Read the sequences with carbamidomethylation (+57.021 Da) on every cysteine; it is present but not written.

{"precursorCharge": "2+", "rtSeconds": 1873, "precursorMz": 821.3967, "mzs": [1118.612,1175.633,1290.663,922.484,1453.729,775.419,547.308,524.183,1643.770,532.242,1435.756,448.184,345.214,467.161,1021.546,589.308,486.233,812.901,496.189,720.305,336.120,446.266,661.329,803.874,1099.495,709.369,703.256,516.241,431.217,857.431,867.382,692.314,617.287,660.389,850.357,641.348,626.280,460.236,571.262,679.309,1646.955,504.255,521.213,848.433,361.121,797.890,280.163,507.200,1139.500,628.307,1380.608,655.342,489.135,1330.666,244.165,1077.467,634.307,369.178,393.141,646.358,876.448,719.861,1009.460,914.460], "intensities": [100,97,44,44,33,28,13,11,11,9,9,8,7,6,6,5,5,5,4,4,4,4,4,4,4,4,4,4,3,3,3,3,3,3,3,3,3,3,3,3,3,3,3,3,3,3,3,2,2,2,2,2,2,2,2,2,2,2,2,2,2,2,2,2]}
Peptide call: GMYDGPVFDLTTTPK (0.99)
Mods: none
Elemental formula: C74H112N16O24S
Precursor mass error: +2.0 ppm
Explained intensity: 74%
Residues whose order the peaks leave open: G1-M2, P14-K15
Peak assignments: 244.17 -> y2 +PK | 345.21 -> y3 +T | 446.27 -> y4 +T | 547.31 -> y5 +T | 660.39 -> y6 +L | 775.42 -> y7 +D | 922.48 -> y8 +F | 1021.55 -> y9 +V | 1118.61 -> y10 +P | 1175.63 -> y11 +G | 1290.66 -> y12 +D | 1453.73 -> y13 +Y | 467.16 -> b4 | 524.18 -> b5 +G | 720.31 -> b7 +PV | 867.38 -> b8 +F | 1077.47 -> b10-18 | 1380.61 -> b13-18 | 496.19 -> a5 | 336.12 -> YDG internal | 369.18 -> DGPV internal | 431.22 -> DLTT internal

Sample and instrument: The sample originates from Homo sapiens. The study asks which factors drive structural valve deterioration of bioprosthetic heart valves fixed with ethylene glycol diglycidyl ether (EGDE) instead of glutaraldehyde. Proteomes of EGDE-treated bioprosthetic valves explanted because of structural valve deterioration were compared with native aortic valves excised for calcific aortic valve disease. The digesting enzyme was trypsin. Recorded on maXis.